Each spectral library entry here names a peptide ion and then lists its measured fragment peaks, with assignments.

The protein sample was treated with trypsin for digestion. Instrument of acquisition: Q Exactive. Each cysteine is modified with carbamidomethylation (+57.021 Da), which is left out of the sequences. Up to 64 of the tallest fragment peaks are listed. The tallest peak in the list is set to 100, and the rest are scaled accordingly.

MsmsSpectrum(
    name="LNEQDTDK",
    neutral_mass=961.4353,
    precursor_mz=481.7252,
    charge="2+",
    ms2=[(101.040, 3), (121.973, 2), (123.987, 11), (125.984, 5), (129.099, 5), (132.978, 2), (134.989, 3), (147.076, 4), (175.051, 1), (178.053, 3), (183.113, 4), (193.003, 2), (201.117, 2), (204.134, 1), (210.025, 100), (212.020, 54), (228.134, 4, "b2"), (244.102, 2), (291.979, 6), (307.016, 4), (309.990, 4), (363.187, 4, "y3"), (376.195, 2), (478.215, 4, "y4"), (589.251, 2, "y5-NH3"), (606.275, 3, "y5"), (717.302, 3, "y6-H2O"), (735.315, 7, "y6"), (832.333, 4, "y7-NH3"), (849.360, 11, "y7")]
)
Chance of being right: 99%